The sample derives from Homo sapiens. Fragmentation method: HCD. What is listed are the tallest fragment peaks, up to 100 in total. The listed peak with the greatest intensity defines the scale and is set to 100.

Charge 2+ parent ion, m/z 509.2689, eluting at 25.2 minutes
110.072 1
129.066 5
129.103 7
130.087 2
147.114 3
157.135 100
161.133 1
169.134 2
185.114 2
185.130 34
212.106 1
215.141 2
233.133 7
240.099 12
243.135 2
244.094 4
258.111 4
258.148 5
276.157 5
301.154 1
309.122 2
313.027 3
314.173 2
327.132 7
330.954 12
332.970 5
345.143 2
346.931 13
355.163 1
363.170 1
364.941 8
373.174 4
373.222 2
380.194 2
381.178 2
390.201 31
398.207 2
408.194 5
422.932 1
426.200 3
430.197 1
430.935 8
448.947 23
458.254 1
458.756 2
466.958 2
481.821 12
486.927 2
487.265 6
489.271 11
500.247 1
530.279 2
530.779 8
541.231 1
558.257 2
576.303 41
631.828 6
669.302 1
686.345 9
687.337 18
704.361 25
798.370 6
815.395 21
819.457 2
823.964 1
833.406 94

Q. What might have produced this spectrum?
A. AIEQSVNEK (0.99)

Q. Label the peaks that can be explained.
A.
mz,ion
129.103,y1-H2O
130.087,y1-NH3
147.114,y1
157.135,a2
185.130,b2
215.141,internal-IE-CO
240.099,internal-EQ-H2O
243.135,internal-IE
244.094,internal-NE
258.111,internal-EQ
258.148,y2-H2O
276.157,y2
301.154,internal-SVN
314.173,b3
327.132,internal-EQS-H2O
345.143,internal-EQS
373.174,y3-NH3
390.201,y3
430.197,internal-SVNE
489.271,y4
576.303,y5
687.337,y6-NH3
704.361,y6
815.395,y7-H2O
833.406,y7

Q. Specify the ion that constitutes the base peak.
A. m/z 157.135: a2, the first 2 residues (AI), charge 1+, minus CO.

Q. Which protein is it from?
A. Alanyl-tRNA editing protein Aarsd1 (AARSD1, Q9BTE6), residues 153 to 161.

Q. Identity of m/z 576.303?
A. m/z 576.303, ion y5, the last 5 residues (SVNEK), charge 1+.